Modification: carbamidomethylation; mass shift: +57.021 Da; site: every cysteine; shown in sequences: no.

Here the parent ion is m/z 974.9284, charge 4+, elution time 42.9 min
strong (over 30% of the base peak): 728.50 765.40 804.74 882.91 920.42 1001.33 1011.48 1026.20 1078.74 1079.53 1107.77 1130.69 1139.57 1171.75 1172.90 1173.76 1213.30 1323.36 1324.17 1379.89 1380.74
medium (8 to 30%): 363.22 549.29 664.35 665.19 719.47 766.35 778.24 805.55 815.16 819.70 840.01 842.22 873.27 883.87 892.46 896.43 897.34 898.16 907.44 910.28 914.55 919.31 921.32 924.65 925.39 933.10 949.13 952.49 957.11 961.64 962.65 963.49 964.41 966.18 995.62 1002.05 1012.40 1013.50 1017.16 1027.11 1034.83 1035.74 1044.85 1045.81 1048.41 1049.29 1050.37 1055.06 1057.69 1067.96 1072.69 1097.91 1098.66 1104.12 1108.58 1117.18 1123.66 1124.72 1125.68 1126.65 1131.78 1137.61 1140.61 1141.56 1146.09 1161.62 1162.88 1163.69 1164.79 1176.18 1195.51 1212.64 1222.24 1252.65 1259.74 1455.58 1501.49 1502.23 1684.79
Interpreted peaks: 363.22 (y3); 549.29 (y5); 664.35 (y6); 665.19 (y6 M+1); 728.50 (b14^2); 765.40 (y7); 766.35 (y7 M+1); 896.43 (y8); 897.34 (y8 M+1); 907.44 (b9); 933.10 (y16^2); 952.49 (b18^2); 1011.48 (y9); 1012.40 (y9 M+1); 1017.16 (b19^2 or y18-H2O^2); 1026.20 (y18^2); 1104.12 (y29^3); 1107.77 (y19^2); 1130.69 (b21^2); 1139.57 (y10); 1140.61 (y10 M+1); 1176.18 (y31^3); 1252.65 (y11); 1323.36 (b24^2); 1379.89 (b25^2); 1455.58 (b14); 1501.49 (b27^2)
Sequence: DGAQDTFGDAYDQAVEYGENLKEQLQDMTDSVTDK - 99%
Modifications: none; Precursor error: -0.2 ppm; Share of listed intensity explained: 32%

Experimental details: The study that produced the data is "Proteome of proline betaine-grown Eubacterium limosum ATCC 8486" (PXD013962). Organism: Eubacterium limosum. The sample: strain: ATCC 8486; material: cells; medium: defined medium with 50 mM proline betaine; treatment: growth substrate proline betaine. Enzyme: trypsin. These spectra were measured on Orbitrap Fusion. Expect fragment mass errors of up to 0.5 m/z.